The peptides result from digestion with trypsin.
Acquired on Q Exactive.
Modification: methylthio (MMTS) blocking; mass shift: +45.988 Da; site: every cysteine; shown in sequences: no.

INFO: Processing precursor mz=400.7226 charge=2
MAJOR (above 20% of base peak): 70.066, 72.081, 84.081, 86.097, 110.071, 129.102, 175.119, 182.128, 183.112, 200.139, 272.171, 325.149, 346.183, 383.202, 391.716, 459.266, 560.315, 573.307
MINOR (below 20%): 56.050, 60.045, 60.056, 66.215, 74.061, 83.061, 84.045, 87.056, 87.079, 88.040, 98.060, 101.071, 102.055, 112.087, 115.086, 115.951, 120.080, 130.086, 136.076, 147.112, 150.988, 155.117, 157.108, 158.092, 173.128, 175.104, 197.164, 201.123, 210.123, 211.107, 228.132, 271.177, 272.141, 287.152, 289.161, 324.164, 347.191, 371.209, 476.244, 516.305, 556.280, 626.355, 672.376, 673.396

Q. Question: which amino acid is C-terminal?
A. Arginine, R.

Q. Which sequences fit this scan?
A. QVNIGNR (very high, 99%)

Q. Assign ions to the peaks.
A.
175.119 → y1
289.161 → y2
346.183 → y3
459.266 → y4
573.307 → y5
672.376 → y6
228.132 → b2
157.108 → y1-H2O
158.092 → y1-NH3
556.280 → y5-NH3
210.123 → b2-H2O
211.107 → b2-NH3
324.164 → b3-H2O
325.149 → b3-NH3
101.071 → a1
200.139 → a2
391.716 → parent-H2O²⁺
72.081 → V immonium
84.045 → Q-NH3 immonium
86.097 → L/I immonium
87.056 → N immonium
112.087 → R-NH3 immonium

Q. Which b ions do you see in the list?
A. b2.